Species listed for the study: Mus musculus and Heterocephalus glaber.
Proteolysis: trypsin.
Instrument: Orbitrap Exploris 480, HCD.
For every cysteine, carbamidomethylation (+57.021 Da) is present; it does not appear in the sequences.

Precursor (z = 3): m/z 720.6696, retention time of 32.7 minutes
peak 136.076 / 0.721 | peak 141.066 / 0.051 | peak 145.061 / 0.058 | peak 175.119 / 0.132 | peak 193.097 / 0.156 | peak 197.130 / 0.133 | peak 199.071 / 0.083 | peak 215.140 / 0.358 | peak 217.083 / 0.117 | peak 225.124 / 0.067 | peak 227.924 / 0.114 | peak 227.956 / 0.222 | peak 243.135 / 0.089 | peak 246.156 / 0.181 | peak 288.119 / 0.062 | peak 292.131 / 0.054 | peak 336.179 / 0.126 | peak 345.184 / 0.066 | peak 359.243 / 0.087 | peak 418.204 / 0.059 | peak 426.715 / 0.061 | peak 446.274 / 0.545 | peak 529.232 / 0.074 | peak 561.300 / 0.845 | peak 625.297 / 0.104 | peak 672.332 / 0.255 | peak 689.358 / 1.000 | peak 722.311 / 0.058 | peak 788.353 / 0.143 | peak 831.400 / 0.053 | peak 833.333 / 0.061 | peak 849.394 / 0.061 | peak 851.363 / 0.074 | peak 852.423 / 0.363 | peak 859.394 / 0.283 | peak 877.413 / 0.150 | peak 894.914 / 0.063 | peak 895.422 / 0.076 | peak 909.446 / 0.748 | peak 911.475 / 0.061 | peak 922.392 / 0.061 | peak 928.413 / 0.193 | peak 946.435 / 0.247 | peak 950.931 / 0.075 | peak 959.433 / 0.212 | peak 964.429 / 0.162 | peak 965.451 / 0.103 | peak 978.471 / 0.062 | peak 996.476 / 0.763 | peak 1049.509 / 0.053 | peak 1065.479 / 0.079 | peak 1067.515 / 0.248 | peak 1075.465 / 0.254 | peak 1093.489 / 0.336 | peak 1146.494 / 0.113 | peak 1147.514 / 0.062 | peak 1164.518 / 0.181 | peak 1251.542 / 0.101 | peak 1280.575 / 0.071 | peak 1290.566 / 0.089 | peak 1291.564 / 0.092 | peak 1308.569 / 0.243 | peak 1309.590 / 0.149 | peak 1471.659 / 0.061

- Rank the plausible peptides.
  {"ELEDRYASEASGYQDSIAR": "99%"}

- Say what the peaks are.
  136.08 imm(Y) | 145.06 int(SG) | 175.12 y1 | 199.07 int(SE-H2O) | 215.14 a2 | 217.08 int(SE) | 225.12 b2-H2O | 243.14 b2 | 246.16 y2 | 288.12 int(ASE) | 292.13 int(YQ) | 336.18 y6-H2O++ | 345.18 y6++ | 359.24 y3 | 418.20 y7-NH3++ | 426.72 y7++ | 446.27 y4 | 561.30 y5 | 625.30 b5-H2O | 672.33 y6-NH3 | 689.36 y6 | 788.35 b6-H2O | 852.42 y7 | 859.39 b7-H2O | 877.41 b7 | 894.91 y16++ | 895.42 y16++ isotope | 909.45 y8 | 946.44 b8-H2O | 959.43 y17++ | 978.47 y9-H2O | 996.48 y9 | 1049.51 y10-H2O | 1067.52 y10 | 1075.47 b9-H2O | 1093.49 b9 | 1164.52 b10 | 1251.54 b11 | 1280.58 a12 | 1290.57 b12-H2O | 1291.56 b12-H2O isotope | 1308.57 b12

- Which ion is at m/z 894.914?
  The ion observed at m/z 894.914 is y16++. It represents the last 16 residues (DRYASEASGYQDSIAR), charge 2+.

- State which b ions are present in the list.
  b2, b7, b9, b10, b11 and b12.